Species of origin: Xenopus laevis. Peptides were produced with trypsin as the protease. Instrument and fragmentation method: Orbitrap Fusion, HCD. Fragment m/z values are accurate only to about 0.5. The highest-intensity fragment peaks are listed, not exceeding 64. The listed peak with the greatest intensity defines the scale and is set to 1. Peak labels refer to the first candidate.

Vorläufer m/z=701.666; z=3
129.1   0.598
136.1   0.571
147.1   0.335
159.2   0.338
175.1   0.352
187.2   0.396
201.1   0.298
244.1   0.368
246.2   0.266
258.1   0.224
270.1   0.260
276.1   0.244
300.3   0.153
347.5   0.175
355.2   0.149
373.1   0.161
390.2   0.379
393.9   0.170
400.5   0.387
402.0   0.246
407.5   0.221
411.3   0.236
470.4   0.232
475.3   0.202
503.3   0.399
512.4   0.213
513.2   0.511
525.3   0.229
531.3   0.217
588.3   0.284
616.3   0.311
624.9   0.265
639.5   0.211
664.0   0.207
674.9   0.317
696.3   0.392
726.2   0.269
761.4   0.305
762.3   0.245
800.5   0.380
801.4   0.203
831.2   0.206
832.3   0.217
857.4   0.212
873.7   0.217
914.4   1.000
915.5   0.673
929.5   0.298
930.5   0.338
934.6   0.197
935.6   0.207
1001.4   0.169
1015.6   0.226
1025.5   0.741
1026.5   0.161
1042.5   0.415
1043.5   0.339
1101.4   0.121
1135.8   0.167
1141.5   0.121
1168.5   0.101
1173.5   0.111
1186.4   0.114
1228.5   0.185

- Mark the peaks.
  147.1 = y1 +K, 276.1 = y2 +E, 390.2 = y3 +N, 503.3 = y4 +I, 616.3 = y5 +L, 800.5 = y7 +PS, 857.4 = y8 +G, 1042.5 = y10 +QG, 1141.5 = y11 +V, 201.1 = b2 +[+42.0106]-AS, 129.1 = y1-H2O, 258.1 = y2-H2O, 373.1 = y3-NH3, 270.1 = b3-H2O, 513.2 = b5-H2O, 531.3 = b5 or b10++, 914.4 = y9 or b18++, 1228.5 = b12-H2O or y12, 801.4 = y7 isotope, 1043.5 = y10 isotope

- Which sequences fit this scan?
  - [+42.0106]-ASSDQTDQSVQGGPSLINEK 0.99

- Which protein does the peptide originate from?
  Peroxisomal membrane protein PEX14 (pex14.L, A0A8J0T8A1), residues 2 to 21.

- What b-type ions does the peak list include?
  b2.